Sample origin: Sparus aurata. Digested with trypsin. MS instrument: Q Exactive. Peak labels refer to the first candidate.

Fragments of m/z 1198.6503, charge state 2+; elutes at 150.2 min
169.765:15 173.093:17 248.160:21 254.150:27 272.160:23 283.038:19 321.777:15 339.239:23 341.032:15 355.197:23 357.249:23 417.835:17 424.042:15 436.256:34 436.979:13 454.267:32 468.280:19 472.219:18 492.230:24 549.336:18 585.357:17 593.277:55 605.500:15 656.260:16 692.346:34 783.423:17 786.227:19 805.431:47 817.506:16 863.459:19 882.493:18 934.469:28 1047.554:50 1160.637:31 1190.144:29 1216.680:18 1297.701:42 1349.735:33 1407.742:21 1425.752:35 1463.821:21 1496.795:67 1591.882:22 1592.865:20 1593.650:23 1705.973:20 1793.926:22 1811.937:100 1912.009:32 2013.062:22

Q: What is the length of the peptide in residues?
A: Peptide length = 22 residues.

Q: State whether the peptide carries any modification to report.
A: None.

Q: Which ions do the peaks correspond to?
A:
- y2 +TK, 248.160
- y4 +DE, 492.230
- y5 +T, 593.277
- y6 +V, 692.346
- y7 +L, 805.431
- y8 +E, 934.469
- y9 +L, 1047.554
- y10 +I, 1160.637
- y11 +H, 1297.701
- y12 +Q, 1425.752
- y13 +A, 1496.795
- y16 +SEV, 1811.937
- b3 +LGT, 272.160
- b6 +ITV, 585.357
- b13, 1349.735
- b15 +LE, 1591.882
- y12-H2O, 1407.742
- y16-H2O, 1793.926
- b3-H2O, 254.150
- b5-H2O, 468.280
- b8-H2O, 783.423
- b9-H2O, 882.493
- precursor-NH3 2+, 1190.144

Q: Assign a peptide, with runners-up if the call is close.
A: LGTITVSEVAQHILELVTDETK (very high, 99%)

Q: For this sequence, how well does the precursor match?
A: The calculated value is m/z 1198.6496, and the resulting error is +0.6 ppm.

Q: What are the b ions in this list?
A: b3, b6, b13 and b15.

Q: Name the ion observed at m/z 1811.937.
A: m/z 1811.937: y16, the last 16 residues (SEVAQHILELVTDETK), charge 1+.

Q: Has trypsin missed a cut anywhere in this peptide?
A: No.